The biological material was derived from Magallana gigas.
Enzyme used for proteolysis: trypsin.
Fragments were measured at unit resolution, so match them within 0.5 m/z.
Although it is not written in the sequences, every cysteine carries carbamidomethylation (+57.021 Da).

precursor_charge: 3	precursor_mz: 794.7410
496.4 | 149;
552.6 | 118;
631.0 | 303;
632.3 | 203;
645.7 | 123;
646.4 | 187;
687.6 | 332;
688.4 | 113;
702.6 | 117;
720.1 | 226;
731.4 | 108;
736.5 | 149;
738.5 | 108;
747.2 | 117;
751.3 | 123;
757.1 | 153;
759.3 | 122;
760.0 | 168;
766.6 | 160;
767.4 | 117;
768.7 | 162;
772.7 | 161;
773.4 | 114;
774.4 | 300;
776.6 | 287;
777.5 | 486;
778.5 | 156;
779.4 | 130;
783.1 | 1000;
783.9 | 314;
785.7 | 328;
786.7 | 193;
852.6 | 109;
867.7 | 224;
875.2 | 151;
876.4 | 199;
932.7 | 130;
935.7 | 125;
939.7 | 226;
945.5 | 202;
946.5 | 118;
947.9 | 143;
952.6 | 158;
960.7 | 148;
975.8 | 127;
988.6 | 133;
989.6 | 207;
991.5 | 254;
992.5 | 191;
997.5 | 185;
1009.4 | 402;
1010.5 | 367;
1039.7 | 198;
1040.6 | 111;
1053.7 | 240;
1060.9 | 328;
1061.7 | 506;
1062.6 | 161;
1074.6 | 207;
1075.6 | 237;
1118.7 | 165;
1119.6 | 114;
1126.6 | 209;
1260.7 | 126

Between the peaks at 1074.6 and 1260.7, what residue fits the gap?
Observed 186.1, residue mass 186.1, matched to tryptophan (W).

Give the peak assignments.
1061.7 [y19-H2O²⁺], 1009.4 [y10], 687.6 [b11²⁺], 785.7 [y14²⁺], 631.0 [b10²⁺], 867.7 [b15²⁺], 1074.6 [b9], 632.3 [y6-NH3], 1039.7 [b18²⁺], 766.6 [b13²⁺], 952.6 [y9], 736.5 [y7], 960.7 [b16²⁺], 1260.7 [b10]

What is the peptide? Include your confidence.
{"ELNVLDKYVWIGTDSWGTSAK": "very likely"}